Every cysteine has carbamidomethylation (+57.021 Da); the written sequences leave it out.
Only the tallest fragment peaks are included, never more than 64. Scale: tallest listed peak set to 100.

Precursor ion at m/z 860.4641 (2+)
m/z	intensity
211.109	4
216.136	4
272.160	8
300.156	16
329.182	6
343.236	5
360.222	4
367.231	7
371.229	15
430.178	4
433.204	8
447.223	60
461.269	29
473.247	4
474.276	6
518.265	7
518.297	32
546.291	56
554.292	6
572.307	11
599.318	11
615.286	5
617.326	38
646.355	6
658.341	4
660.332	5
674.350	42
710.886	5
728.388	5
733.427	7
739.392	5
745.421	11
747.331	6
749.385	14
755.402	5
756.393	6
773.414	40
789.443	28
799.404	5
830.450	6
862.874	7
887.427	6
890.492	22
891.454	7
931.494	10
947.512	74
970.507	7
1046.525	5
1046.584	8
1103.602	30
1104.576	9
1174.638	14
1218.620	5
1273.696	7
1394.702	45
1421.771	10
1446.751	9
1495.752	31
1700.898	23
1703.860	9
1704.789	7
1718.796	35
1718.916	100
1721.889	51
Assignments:
| m/z | ion |
|---|---|
| 360.22 | y4 |
| 461.27 | y5 |
| 789.44 | y9 |
| 890.49 | y10 |
| 947.51 | y11 |
| 1046.58 | y12 |
| 1103.60 | y13 |
| 1174.64 | y14 |
| 1273.70 | y15 |
| 710.89 | y16++ |
| 300.16 | b3 |
| 447.22 | b4 |
| 546.29 | b5 |
| 617.33 | b6 |
| 674.35 | b7 |
| 773.41 | b8 |
| 931.49 | b10 |
| 599.32 | b6-H2O |
| 755.40 | b8-H2O |
| 970.51 | b11-H2O |
| 272.16 | a3 |
| 518.30 | a5 |
| 646.36 | a7 |
| 745.42 | a8 |
| 329.18 | internal GGTI |
| 371.23 | internal ITGV |
Peptide call: ADIFVAGVGTGGTITGVGK
How sure: 99%
Close rivals: nothing close
Modifications: none; Formula: C76H126N20O25; Calculated monoisotopic mass: 1718.9203 Da; Error: -3.9 ppm; Cleavages seen: 10 of 18; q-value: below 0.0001; Order taken from the database: A1-I3, G11-I14, G16-K19

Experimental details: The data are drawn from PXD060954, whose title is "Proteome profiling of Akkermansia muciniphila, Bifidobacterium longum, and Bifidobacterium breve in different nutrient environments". Source organism: Akkermansia muciniphila ATCC BAA-835. Cell pellets lysed in 8 M urea, reduced, FASP alkylation and trypsin digestion, C18 ZipTip desalting; nanoElute C18 (25 cm Aurora) separation on a timsTOF Pro in positive DDA-PASEF mode; spectral counting (NSAF) quantification. Conditions of this sample: strain: ATCC BAA-835; treatment: monoculture; medium: BHI base medium; material: cell pellet; time: 24 h. Enzyme: trypsin. Source instrument: timsTOF Pro.